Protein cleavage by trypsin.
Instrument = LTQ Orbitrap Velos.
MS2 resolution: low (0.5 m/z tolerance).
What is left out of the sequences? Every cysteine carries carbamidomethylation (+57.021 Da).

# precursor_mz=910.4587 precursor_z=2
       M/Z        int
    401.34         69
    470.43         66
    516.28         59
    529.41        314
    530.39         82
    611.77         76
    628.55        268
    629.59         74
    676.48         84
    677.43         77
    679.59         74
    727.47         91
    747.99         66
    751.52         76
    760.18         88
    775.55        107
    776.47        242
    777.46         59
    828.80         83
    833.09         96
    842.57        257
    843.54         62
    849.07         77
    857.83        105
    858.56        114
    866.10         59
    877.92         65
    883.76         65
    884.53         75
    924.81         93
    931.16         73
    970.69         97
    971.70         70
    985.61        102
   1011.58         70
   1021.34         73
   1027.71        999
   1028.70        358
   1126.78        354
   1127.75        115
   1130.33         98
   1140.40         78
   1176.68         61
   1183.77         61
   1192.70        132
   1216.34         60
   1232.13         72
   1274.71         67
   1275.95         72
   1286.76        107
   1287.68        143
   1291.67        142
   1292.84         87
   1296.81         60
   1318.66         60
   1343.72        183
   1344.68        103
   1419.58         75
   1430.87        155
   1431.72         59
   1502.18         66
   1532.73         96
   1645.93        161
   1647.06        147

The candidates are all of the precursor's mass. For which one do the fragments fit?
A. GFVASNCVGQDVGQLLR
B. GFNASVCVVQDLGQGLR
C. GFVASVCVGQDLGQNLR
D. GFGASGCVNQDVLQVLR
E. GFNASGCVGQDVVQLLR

Answer: E
The number of matched b and y ions is 8 for A, 8 for B, 5 for C, 9 for D and 18 for E.

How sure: 99%
Peaks accounted for:
ion	m/z
y3	401.34
y4	529.41
y5	628.55
y6	727.47
y7	842.57
y8	970.69
y9	1027.71
y10	1126.78
y11	1286.76
y12	1343.72
y13	1430.87
y14^2+	751.52
b12	1192.70
b13	1291.67
b15	1532.73
b16	1645.93
b6-18	516.28
b7-18	676.48
b8-18	775.55
b8-17	776.47
b13-17	1274.71
y4 iso1	530.39
y5 iso1	629.59
b8-17 iso1	777.46
y7 iso1	843.54
y8 iso1	971.70
y9 iso1	1028.70
y10 iso1	1127.75
b13 iso1	1292.84
y12 iso1	1344.68
y13 iso1	1431.72
b16 iso1	1647.06